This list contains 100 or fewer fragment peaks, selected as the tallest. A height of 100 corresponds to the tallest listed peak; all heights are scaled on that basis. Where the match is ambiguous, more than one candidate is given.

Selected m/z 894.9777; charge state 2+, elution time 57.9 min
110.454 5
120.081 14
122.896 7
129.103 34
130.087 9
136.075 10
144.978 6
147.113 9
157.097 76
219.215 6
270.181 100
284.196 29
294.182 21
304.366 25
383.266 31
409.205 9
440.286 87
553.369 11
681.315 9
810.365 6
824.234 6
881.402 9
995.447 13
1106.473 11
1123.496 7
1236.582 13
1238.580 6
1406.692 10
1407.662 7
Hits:
  [+43.0058]-ILLGLLQNAESNADFK (very likely)
Modified residues: carbamylation on the N-terminus | Calculated mass: 1787.9418 Da | Explained intensity: 87% | Precursor neutral mass: 1787.941 Da
Peak identities: 270.181 b2; 440.286 b4; 157.097 b1; 129.103 a1; 383.266 b3; 284.196 int LLG; 294.182 y2; 120.081 imm(F); 995.447 y9; 1236.582 y11; 553.369 b5; 1106.473 y10-NH3; 1406.692 y13; 681.315 y6; 130.087 y1-NH3; 147.113 y1; 881.402 y8; 409.205 y3; 1123.496 y10; 810.365 y7

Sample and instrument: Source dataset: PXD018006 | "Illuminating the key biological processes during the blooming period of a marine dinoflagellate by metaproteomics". Organism: Prorocentrum donghaiense. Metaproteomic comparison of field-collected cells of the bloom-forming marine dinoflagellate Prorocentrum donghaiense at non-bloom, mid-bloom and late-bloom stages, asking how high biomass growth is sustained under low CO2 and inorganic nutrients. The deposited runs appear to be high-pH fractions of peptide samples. Sample details: material: cells (field phytoplankton); setting: coastal sea, dinoflagellate bloom area; extract: tryptic peptides, high-pH reversed-phase fraction. Protease used: trypsin. The measurements used Q Exactive HF as the mass spectrometer and HCD for fragmentation.